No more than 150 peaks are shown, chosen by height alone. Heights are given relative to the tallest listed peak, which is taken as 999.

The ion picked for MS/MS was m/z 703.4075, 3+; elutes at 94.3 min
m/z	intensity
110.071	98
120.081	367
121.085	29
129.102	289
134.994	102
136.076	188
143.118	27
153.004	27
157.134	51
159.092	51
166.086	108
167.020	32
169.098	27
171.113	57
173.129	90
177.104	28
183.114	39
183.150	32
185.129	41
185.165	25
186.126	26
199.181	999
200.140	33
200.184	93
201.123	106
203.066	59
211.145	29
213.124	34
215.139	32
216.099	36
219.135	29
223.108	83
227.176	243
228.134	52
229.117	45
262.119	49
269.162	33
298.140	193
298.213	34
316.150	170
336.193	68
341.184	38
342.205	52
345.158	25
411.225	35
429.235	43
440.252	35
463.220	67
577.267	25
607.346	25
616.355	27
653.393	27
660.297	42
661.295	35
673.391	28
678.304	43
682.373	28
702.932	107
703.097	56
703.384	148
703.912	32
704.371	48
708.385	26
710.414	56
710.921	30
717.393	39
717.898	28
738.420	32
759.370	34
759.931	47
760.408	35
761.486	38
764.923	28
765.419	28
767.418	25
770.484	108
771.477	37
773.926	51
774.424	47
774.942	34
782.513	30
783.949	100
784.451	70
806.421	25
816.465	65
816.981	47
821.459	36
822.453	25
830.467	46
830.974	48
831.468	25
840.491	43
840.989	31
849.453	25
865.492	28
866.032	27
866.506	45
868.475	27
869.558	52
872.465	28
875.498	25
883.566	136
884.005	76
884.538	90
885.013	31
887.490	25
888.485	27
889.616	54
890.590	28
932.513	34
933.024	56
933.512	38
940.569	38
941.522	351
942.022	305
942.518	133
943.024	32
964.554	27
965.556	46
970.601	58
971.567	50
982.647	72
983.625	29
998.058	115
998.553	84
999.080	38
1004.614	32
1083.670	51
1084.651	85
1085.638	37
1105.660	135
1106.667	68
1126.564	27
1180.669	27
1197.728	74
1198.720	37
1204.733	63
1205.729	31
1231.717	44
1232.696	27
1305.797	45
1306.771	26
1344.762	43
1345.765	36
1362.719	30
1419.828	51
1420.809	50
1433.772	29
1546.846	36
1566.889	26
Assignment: IIDSLFNTVTDKKIAILGF
P(correct): 0.99
Other possibilities: -
Mods: none
Elemental formula: C99H162N22O28
Calculated mass: 2107.1929 Da
Backbone bonds with an ion: 15 of 18
Source protein: UDP-glucose 6-dehydrogenase (UGDH, O60701)
Location: 318-336
Peaks accounted for: 166.086 y1, 223.108 y2, 336.193 y3, 761.486 y7, 1004.614 y9, 1105.660 y10, 1204.733 y11, 653.393 y12^2, 1419.828 y13, 710.414 y13^2, 1566.889 y14, 783.949 y14^2, 840.491 y15^2, 884.005 y16^2, 941.522 y17^2, 998.058 y18^2, 227.176 b2, 342.205 b3, 429.235 b4, 830.467 b15^2, 774.942 y14-H2O^2, 875.498 y16-NH3^2, 932.513 y17-H2O^2, 411.225 b4-H2O, 821.459 b15-H2O^2, 199.181 a2, 143.118 internal LG-CO, 157.134 internal IA-CO, 171.113 internal LG, 173.129 internal SL-CO, 183.114 internal SL-H2O, 185.129 internal IA, 201.123 internal SL, 203.066 internal DS, 216.099 internal NT, 229.117 internal ID, 262.119 internal FN, 298.140 internal IDS-H2O, 298.213 internal IAI, 316.150 internal IDS, 463.220 internal DSLF, 120.081 immonium F, 121.085 immonium F iso1, 200.184 a2 iso1, 710.921 y13^2 iso1, 784.451 y14^2 iso1, 830.974 b15^2 iso1, 831.468 b15^2 iso2, 840.989 y15^2 iso1, 942.022 y17^2 iso1, 942.518 y17^2 iso2, 943.024 y17^2 iso3, 998.553 y18^2 iso1, 1106.667 y10 iso1, 1205.729 y11 iso1

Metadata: Organisms in this study: Escherichia coli and Homo sapiens. Prep note: protease digestion skipped. Fragmentation was carried out by HCD, with Orbitrap Exploris 480 as the instrument.